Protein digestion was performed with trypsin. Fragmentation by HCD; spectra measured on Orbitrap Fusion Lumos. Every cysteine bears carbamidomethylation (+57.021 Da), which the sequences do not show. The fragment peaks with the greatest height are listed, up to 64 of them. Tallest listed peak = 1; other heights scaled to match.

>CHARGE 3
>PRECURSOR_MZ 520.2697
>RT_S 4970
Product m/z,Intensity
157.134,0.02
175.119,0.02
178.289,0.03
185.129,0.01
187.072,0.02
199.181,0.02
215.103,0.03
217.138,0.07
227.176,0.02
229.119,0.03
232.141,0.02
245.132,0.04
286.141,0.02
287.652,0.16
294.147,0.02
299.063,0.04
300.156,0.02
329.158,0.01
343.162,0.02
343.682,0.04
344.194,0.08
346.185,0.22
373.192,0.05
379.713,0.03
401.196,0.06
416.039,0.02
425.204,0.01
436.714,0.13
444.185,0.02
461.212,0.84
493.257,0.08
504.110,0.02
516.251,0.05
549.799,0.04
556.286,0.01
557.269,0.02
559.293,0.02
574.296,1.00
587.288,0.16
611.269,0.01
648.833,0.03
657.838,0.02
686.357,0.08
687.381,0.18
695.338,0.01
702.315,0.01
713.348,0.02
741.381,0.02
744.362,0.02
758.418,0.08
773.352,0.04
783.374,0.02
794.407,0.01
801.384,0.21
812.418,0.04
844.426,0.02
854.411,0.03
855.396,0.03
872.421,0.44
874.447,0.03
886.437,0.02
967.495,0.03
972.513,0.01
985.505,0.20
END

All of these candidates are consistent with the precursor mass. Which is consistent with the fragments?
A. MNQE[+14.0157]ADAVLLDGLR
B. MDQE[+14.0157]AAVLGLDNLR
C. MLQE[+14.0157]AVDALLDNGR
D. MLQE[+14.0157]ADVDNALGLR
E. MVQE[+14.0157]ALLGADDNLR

Result: C, MLQE[+14.0157]AVDALLDNGR. b and y ions matched: 1 for A, 4 for B, 20 for C, 11 for D and 2 for E.

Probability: 0.90
Ion assignments: 157.134 = int. AL-CO, 175.119 = y1, 185.129 = int. AL, 187.072 = int. DA, 199.181 = int. LL-CO, 215.103 = int. E[+14.0157]A, 217.138 = a2, 227.176 = int. LL, 229.119 = int. LD, 232.141 = y2, 245.132 = b2, 286.141 = int. AVD, 287.652 = y5++, 300.156 = int. DAL, 329.158 = y3-NH3, 343.162 = int. QE[+14.0157]A, 344.194 = y6++, 346.185 = y3, 373.192 = b3, 379.713 = y7++, 444.185 = y4-NH3, 461.212 = y4, 516.251 = b4, 556.286 = y5-H2O, 557.269 = y5-NH3, 559.293 = a5, 574.296 = y5, 587.288 = b5, 648.833 = y12-H2O++, 657.838 = y12++, 686.357 = b6, 687.381 = y6, 758.418 = y7, 783.374 = b7-H2O, 801.384 = b7, 844.426 = a8, 854.411 = b8-H2O, 855.396 = b8-NH3, 872.421 = b8, 967.495 = b9-H2O, 972.513 = y9, 985.505 = b9